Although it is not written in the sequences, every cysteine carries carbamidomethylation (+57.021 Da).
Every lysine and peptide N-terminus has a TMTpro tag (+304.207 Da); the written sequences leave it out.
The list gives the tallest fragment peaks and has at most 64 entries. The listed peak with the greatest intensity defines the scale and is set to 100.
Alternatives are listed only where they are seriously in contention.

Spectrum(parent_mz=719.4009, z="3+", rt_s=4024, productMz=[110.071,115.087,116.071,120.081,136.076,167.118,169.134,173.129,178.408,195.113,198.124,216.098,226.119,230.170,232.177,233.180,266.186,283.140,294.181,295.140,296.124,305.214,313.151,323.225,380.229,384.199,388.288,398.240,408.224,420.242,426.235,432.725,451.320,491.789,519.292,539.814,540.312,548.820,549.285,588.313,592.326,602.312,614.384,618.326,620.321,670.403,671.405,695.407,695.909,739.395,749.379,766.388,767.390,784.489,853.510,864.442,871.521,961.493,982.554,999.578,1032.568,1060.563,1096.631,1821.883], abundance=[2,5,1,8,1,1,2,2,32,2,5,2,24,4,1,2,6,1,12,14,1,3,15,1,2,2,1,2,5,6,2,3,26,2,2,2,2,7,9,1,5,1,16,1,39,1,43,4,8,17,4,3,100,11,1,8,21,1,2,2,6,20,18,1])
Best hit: DEAFPPVPQSLGYK [firm, 99%]
PTMs: only the fixed ones
Calculated mass: 2155.1811 Da
Precursor mass error: -0.1 ppm
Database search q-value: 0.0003
Neutral mass: 2155.181 Da
Assignments: b4 = 767.39, y3 = 671.41, b3 = 620.32, y1 = 451.32, PQ internal = 226.12, y5 = 871.52, b7 = 1060.56, y7 = 1096.63, a4 = 739.40, y2 = 614.38, PQS internal = 313.15, PQS-H2O internal = 295.14, PPV internal = 294.18, y4 = 784.49, b2 = 549.29, imm. F = 120.08, b5 = 864.44, y7^2+ = 548.82, b1 = 420.24, a7 = 1032.57, PQ-CO internal = 198.12, a3 = 592.33, b4-H2O = 749.38, y10^2+ = 695.41, cleaved tag = 305.21, y7-NH3^2+ = 540.31, PPVPQ internal = 519.29, PP internal = 195.11, PQSL internal = 426.24, y6-NH3 = 982.55, y6 = 999.58, QS internal = 216.10, y7-H2O^2+ = 539.81, PP-CO internal = 167.12, b6 = 961.49, y5-H2O = 853.51, b3-H2O = 602.31, imm. Y = 136.08

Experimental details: Sampled organism(s): Homo sapiens. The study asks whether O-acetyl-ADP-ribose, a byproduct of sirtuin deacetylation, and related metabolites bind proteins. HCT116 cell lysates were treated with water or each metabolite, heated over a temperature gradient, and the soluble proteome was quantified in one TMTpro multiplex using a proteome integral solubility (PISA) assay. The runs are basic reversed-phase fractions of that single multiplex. The proteins underwent trypsin digestion. The instrument was Orbitrap Fusion Lumos, and the fragmentation method was HCD.